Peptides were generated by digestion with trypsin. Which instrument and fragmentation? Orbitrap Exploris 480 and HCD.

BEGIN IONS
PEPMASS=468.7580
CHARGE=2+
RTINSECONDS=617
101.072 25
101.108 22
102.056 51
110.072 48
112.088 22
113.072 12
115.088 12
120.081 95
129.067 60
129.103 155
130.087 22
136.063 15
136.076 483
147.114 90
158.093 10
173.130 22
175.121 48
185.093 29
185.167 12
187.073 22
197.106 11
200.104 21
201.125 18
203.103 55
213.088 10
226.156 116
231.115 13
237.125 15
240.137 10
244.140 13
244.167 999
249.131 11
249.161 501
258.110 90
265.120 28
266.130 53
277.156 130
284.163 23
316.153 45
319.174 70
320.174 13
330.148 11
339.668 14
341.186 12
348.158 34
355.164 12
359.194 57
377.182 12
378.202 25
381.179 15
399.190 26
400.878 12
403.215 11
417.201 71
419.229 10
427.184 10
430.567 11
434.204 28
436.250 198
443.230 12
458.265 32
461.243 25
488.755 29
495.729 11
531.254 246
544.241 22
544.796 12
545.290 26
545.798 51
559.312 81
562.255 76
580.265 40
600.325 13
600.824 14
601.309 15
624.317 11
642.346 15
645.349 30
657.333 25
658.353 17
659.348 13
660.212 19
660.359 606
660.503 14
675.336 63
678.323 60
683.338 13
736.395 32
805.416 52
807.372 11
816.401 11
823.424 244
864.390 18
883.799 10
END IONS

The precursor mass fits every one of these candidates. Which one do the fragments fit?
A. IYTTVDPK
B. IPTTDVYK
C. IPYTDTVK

The answer is A.

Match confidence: almost certain, 99%
Interpreted peaks: y1 = 147.114, y2 = 244.167, y3 = 359.194, y4 = 458.265, y5 = 559.312, y6 = 660.359, y7 = 823.424, b2 = 277.156, b3 = 378.202, y1-H2O = 129.103, y1-NH3 = 130.087, y2-H2O = 226.156, y3-H2O = 341.186, y6-H2O = 642.346, y7-H2O = 805.416, y7-H2O^2 = 403.215, b4-H2O = 461.243, b6-H2O = 675.336, a2 = 249.161, internal TV-CO = 173.130, internal DP-CO = 185.093, internal TV = 201.125, internal TT = 203.103, internal DP = 213.088, internal YT-CO = 237.125, internal YT = 265.120, internal TVD = 316.153, internal TTVD = 417.201, imm(K) = 101.108, imm(Y) = 136.076
Probably mixed in: AGEFPDGSR [z=2] - b2 = 129.067, y1 = 175.121, b3 = 258.110, y3 = 319.174, y4 = 434.204, y5 = 531.254, y6 = 678.323, y7 = 807.372, y8 = 864.390